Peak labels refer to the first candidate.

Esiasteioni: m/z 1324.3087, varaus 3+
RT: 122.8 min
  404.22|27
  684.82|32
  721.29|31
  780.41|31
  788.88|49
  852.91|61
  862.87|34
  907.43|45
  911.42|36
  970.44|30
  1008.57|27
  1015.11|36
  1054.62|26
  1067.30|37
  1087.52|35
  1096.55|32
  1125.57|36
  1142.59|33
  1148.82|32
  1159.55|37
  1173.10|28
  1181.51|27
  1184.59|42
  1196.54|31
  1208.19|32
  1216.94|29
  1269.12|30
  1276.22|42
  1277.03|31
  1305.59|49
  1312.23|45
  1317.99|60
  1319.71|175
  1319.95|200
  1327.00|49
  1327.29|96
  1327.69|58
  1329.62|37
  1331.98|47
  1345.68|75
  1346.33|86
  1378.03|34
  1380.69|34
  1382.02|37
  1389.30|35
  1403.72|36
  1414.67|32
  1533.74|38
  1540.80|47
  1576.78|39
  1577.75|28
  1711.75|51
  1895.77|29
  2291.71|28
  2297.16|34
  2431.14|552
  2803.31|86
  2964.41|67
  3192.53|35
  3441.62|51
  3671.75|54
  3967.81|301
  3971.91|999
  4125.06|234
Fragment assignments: 404.22 = y4, 780.41 = b8, 788.88 = y15^2, 852.91 = y16^2, 907.43 = y9, 1540.80 = b14, 1576.78 = y15, 2431.14 = y23, 2964.41 = y27, 3671.75 = y34
Match: AIDVPGQVQVYELQPSNLEADQPLQAIM[Oxidation]EM[Oxidation]GAVAADK
Confidence: 60%
Other candidates: other (confidence 40%)
Measured neutral mass: 3969.904 Da

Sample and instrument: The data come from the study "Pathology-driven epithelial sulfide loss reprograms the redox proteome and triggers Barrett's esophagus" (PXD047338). Source species: Homo sapiens. The protease used was trypsin. Note that the instrument was timsTOF Pro 2.